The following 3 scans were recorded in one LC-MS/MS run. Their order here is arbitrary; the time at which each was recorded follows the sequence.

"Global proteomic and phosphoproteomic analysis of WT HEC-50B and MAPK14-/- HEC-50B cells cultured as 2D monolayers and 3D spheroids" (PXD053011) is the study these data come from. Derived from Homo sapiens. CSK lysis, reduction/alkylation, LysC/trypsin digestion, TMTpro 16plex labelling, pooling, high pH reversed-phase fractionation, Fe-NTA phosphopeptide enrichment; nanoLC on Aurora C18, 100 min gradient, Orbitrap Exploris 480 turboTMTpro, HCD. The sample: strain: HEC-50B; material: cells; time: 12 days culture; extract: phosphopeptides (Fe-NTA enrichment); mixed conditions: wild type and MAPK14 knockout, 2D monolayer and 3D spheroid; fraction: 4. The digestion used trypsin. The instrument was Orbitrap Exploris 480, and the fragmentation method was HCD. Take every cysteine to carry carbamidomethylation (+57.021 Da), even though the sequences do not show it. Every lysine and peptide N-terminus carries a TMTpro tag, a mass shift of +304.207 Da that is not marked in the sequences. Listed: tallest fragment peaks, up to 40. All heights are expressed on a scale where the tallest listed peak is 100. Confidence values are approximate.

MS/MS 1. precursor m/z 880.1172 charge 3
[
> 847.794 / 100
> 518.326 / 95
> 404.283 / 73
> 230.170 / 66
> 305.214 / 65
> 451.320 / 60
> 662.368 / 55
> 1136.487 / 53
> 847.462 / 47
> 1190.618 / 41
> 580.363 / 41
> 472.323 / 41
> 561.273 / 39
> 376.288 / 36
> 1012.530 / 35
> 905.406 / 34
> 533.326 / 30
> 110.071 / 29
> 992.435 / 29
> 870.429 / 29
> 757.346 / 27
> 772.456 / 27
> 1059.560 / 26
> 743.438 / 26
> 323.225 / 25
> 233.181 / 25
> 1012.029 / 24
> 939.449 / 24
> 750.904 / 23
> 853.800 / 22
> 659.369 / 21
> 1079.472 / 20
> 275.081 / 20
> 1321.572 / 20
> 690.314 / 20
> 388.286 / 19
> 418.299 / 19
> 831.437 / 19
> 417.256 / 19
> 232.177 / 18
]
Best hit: VNPQIS[Phospho]DEKDEDEK, 99%
What each peak is:
mz,ion
451.32,y1
580.36,y2
750.90,y7^2
404.28,b1
518.33,b2
743.44,b4
1012.03,y12-98^2
376.29,a1
847.46,prec-98^3
305.21,tag ion
847.79,prec-98^3 isotope
1012.53,y12-98^2 isotope
Recorded at 45.1 min

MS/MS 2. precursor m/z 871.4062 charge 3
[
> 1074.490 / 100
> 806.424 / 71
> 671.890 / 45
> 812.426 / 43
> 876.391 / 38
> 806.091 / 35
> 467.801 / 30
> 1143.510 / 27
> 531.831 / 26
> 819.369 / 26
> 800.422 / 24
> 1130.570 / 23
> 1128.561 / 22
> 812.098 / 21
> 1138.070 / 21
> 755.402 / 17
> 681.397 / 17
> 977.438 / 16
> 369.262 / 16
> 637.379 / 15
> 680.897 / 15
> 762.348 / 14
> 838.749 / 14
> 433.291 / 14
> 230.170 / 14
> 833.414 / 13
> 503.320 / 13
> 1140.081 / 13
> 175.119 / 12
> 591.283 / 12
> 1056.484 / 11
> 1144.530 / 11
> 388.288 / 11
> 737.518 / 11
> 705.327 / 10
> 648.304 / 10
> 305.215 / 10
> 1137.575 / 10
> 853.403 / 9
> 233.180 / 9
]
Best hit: KQS[Phospho]AGPNS[Phospho]PTGGGGGGGSGGTR, 99%
What each peak is:
mz,ion
175.12,y1
591.28,y7
648.30,y8
705.33,y9
762.35,y10
819.37,y11
876.39,y12
977.44,y13
1074.49,y14
737.52,b1
369.26,b1^2
433.29,b2^2
1056.48,y14-18
1143.51,y15-98
467.80,b3-98^2
503.32,b4-98^2
531.83,b5-98^2
637.38,b7-98^2
838.75,prec-98^3
305.22,tag ion
Recorded at 26.9 min

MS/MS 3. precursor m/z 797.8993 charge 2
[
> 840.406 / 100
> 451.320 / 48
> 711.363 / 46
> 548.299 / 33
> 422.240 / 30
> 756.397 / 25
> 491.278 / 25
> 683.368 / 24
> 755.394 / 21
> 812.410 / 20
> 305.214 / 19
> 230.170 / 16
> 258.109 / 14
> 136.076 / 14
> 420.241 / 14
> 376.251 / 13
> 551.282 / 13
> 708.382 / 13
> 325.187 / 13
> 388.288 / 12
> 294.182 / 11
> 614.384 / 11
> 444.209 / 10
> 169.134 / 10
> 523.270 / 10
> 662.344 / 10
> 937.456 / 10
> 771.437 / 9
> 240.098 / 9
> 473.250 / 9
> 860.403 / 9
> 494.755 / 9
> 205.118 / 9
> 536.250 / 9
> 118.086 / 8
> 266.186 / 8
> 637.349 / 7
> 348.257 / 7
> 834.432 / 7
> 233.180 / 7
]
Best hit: ADGYEPPVQESV, 99%
What each peak is:
mz,ion
118.09,y1
205.12,y2
755.39,y7
376.25,b1
491.28,b2
548.30,b3
711.36,b4
840.41,b5
937.46,b6
444.21,y4-18
348.26,a1
683.37,a4
812.41,a5
240.10,internal QE-18
258.11,internal QE
294.18,internal PPV
325.19,internal PVQ
422.24,internal PPVQ
551.28,internal PPVQE
136.08,Imm-Y
305.21,tag ion
Recorded at 48.3 min